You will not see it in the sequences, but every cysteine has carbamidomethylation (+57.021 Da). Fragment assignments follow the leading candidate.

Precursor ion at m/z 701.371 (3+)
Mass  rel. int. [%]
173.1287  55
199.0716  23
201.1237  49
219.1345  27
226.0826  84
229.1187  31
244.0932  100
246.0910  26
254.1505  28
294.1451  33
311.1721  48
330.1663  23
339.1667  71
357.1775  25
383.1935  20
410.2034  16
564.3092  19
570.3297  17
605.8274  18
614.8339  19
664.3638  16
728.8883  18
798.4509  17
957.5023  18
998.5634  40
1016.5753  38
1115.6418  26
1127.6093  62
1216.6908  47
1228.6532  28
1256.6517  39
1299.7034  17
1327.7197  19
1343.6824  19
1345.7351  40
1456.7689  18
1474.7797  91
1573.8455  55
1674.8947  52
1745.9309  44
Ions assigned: y2-18 (201.1237); y2 (219.1345); b2-18 (226.0826); VE internal (229.1187); b2 (244.0932); y3-18 (330.1663); b3-18 (339.1667); b3 (357.1775); b4-18 (410.2034); y12-18(2+) (664.3638); y13-18(2+) (728.8883); y9-18 (998.5634); y9 (1016.5753); y10 (1115.6418); y11 (1216.6908); y12-18 (1327.7197); y12 (1345.7351); y13-18 (1456.7689); y13 (1474.7797); y14 (1573.8455); y15 (1674.8947); y16 (1745.9309)
Candidates, best first:
- ENLATVEETVVRDKAVESL	confident
Monoisotopic mass: 2101.0903 Da
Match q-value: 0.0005
Protein: Probable serine/threonine-protein phosphatase PP2A regulatory subunit (paa-1, Q09543)
Location: 96-114
Organism: Caenorhabditis elegans
Precursor neutral mass: 2101.091 Da
Order not fixed by the main ion series: E1-N2, V11-E17, S18-L19

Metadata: The sample derives from Caenorhabditis elegans. Experimental condition: strain: syp-4::ha(ie29); gfp::cosa-1(meIs8); genotype: HA-tagged SYP-4, GFP-tagged COSA-1; material: meiotic nuclei from germline; time: young adult (48 hours after L1); medium: peptone-enriched nematode growth medium with E. coli OP50; treatment: bait: anti-HA antibody (SYP-4::HA); extract: anti-HA immunoprecipitation, in-gel digestion. Enzyme used for proteolysis: chymotrypsin.